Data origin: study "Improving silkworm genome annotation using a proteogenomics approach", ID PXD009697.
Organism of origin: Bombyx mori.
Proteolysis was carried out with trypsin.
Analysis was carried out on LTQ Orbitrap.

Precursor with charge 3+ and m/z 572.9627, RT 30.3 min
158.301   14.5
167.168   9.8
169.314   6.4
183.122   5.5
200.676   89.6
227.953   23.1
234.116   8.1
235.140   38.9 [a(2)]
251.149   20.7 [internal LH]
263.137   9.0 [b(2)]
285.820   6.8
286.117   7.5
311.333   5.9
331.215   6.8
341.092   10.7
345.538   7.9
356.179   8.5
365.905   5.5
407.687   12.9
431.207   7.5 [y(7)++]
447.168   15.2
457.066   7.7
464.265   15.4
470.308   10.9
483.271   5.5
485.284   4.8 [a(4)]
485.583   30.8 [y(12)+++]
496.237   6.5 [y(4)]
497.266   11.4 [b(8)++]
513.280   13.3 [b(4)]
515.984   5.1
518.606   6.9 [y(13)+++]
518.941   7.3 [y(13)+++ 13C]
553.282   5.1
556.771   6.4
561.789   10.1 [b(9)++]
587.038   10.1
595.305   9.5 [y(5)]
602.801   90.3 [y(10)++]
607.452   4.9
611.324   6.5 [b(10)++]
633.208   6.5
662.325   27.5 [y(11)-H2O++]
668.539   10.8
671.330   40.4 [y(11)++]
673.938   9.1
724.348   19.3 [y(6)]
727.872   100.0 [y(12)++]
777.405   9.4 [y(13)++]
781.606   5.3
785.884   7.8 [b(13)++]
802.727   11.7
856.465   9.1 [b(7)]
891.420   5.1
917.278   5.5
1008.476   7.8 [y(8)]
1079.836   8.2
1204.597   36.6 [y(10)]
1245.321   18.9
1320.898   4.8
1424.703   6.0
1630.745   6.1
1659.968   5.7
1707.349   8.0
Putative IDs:
1) YVLHPVFHEVYGEK (99%)
Molecular formula: C83H117N19O21 | Theoretical neutral mass: 1715.8671 Da | Precursor error: -0.5 ppm | Protein: Transferrin (692564, O97158) | Observed mass: 1715.866 Da | Stretches of unproven order: P5-V6, Y11-E13